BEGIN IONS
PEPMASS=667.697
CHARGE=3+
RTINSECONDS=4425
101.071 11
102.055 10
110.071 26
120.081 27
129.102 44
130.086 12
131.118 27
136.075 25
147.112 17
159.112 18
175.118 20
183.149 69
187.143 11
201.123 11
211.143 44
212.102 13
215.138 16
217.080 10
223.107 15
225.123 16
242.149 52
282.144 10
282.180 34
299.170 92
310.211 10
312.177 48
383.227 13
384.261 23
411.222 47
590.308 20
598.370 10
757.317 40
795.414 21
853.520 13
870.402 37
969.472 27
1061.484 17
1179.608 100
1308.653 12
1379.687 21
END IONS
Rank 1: LQGLPIAEPIVISNEDHR (0.99)
PTMs: none
Calculated mass: 2000.0691 Da
Explained intensity: 71%
Cleavages seen: 11 of 17
Protein match: Putative mannose-1-phosphate guanylyltransferase (rfbA, Q07024)
Location: 46-63
Taxon: Vibrio cholerae
Marked peaks: 101.071 -> Q immonium, 102.055 -> E immonium, 110.071 -> H immonium, 175.118 -> y(1), 183.149 -> internal LP-28, 201.123 -> internal IS, 211.143 -> internal LP, 225.123 -> b(2)-17, 242.149 -> b(2), 282.144 -> b(3)-17, 282.180 -> internal PIA, 299.170 -> b(3), 310.211 -> internal PIV, 312.177 -> y(2), 411.222 -> internal PIAE, 590.308 -> y(10)^2, 757.317 -> y(6), 795.414 -> y(14)^2, 870.402 -> y(7), 969.472 -> y(8), 1179.608 -> y(10), 1308.653 -> y(11), 1379.687 -> y(12)

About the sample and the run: The sample under study is from Vibrio cholerae O1 biovar El Tor str. N16961. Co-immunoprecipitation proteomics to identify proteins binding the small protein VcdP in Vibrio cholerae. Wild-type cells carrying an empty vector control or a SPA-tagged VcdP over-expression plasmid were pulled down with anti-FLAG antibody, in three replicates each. Sample conditions: material: cell lysate immunoprecipitate; genotype: wild type with SPA-tagged vcdP over-expression plasmid; treatment: anti-FLAG pull-down; medium: LB; time: mid-log phase. Digestion: trypsin. Acquisition: HCD on Q Exactive Plus.